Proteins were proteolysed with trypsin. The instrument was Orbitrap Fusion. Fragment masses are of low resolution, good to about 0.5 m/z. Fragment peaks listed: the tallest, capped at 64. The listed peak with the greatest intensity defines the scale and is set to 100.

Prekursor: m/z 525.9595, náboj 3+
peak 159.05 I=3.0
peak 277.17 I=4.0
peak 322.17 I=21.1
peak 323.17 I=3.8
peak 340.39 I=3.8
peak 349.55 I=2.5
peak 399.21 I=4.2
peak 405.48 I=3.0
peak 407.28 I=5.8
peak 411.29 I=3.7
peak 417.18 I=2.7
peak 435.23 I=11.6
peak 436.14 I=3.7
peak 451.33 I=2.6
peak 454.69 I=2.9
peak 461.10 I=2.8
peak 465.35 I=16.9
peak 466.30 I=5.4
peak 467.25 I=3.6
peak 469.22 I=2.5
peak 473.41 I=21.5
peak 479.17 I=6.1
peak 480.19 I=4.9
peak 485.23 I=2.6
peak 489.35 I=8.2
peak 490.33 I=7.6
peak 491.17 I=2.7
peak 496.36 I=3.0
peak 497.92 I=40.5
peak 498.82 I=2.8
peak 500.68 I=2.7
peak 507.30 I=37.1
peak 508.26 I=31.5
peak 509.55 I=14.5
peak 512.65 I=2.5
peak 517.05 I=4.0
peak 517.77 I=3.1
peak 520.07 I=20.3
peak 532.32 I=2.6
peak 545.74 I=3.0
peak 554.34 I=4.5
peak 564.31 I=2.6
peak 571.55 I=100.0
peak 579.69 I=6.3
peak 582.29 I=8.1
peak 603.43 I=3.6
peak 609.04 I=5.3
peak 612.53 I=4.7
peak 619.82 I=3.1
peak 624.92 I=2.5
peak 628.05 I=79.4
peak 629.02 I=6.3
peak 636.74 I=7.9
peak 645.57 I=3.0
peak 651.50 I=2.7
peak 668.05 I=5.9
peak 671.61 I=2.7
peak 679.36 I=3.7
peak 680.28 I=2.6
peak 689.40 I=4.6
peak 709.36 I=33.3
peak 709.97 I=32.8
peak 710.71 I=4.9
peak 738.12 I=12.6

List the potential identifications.
TGYLFGGLVHDIKR
Estimated probability: 99%

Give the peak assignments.
497.92  y9++
571.55  y10++
628.05  y11++
709.36  y12++
473.41  y12+++
738.12  y13++
159.05  b2
322.17  b3
435.23  b4
582.29  b5
520.07  p-H2O+++
436.14  b4 isotope

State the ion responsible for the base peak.
m/z 571.55 corresponds to y10++, i.e. the last 10 residues (FGGLVHDIKR), charge 2+.

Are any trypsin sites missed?
The enzyme failed to cut after K13, giving a count of 1.

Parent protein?
Anion exchange protein (SLC4A1, Q2Z1P9), residues 398 to 411.